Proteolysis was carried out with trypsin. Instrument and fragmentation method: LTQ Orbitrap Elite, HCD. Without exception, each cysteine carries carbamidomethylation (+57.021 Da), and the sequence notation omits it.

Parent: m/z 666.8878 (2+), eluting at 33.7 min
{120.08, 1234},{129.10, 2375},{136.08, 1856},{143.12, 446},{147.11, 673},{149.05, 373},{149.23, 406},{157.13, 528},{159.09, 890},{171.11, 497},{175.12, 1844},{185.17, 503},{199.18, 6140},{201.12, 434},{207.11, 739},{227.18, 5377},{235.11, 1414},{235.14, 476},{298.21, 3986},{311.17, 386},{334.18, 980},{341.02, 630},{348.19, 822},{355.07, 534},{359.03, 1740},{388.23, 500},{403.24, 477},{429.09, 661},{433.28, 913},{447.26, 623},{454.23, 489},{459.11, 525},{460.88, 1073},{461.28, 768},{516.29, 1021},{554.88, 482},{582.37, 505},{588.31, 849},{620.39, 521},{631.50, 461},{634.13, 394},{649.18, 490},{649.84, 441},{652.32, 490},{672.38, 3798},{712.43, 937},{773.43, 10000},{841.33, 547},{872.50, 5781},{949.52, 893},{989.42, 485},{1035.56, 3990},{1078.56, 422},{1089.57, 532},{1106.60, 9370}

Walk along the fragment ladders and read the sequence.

With m/z 666.8878 and charge 2+, the precursor has a neutral mass of 1331.761 Da.

y series, C-terminal residue first, counted from water plus a proton (19.018):
y1 175.12: +156.10 = R
y3 388.23: +213.11 = a gap (could be G + R, or N + V, in either order)
y4 516.29: +128.06 = Q
y ion 672.38: +156.09 = a gap (could be R, or G + V, in either order)
y ion 773.43: +101.05 = T
y ion 872.50: +99.07 = V
y ion 1035.56: +163.06 = Y
y ion 1106.60: +71.04 = A
From the end of the y ladder to the whole peptide (MH+): 226.17 = maybe L/I + L/I

The b series is read from the N-terminus and starts from a proton (1.007):
b2 227.18: +226.17 = maybe L/I + L/I
b3 298.21: +71.03 = A
b4 461.28: +163.07 = Y

Putting the steps together: (226.17 Da)AYVT(156.09 Da)Q(213.11 Da)R. This is not a full sequence.

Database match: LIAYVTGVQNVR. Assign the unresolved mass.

- LI: calculated 226.168, observed 226.17
- GV: calculated 156.090, observed 156.09
- NV: calculated 213.111, observed 213.11
Peptide mass: 1331.756 Da (calculated).

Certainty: 99%
Fragment ions:
773.43	y7
1106.60	y10
199.18	a2
872.50	y8
227.18	b2
1035.56	y9
298.21	b3
672.38	y6
136.08	imm Y
175.12	y1
235.11	internal-AY
516.29	y4
334.18	internal-AYV
433.28	a4
348.19	internal-IAY
461.28	b4
207.11	internal-AY-CO
447.26	internal-IAYV
1089.57	y10-NH3
388.23	y3
201.12	internal-VT